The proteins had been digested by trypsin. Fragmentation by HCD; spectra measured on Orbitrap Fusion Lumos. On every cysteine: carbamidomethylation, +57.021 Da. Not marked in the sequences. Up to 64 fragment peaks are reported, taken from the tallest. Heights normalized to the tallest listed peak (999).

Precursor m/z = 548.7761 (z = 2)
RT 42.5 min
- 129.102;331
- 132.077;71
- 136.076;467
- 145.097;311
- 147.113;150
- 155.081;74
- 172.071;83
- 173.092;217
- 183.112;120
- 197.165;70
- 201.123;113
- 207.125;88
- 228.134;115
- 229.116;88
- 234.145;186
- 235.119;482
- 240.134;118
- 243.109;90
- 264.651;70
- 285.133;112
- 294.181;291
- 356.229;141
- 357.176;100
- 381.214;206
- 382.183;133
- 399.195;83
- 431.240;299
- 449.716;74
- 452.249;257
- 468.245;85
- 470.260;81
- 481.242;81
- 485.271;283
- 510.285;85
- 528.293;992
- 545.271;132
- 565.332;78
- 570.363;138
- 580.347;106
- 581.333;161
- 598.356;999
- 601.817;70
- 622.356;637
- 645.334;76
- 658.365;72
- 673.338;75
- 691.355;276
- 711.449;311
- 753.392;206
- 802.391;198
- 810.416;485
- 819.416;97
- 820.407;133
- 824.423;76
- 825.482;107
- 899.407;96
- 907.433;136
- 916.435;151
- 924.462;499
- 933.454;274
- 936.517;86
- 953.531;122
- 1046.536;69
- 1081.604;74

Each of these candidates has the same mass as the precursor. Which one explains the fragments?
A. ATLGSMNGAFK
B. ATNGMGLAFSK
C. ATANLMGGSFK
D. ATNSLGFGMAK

B, ATNGMGLAFSK. Matches among the b and y ions: 4 for A, 10 for B, 5 for C and 4 for D.

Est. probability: 99%
Fragment assignments:
- y1, 147.113
- y2, 234.145
- y3, 381.214
- y4, 452.249
- y5, 565.332
- y6, 622.356
- y7, 753.392
- y8, 810.416
- y9, 924.462
- b2, 173.092
- y1-H2O, 129.102
- y9-NH3, 907.433
- b2-H2O, 155.081
- a2, 145.097
Likely co-fragmented peptide: KQVEILNQYPHFK, charge 3, m/z 548.63; its peaks: y2 294.181, b3 356.229, y3 431.240, b4 485.271, y4 528.293, b5 598.356, y5 691.355, y6 819.416, b7 825.482, y7 933.454, y8 1046.536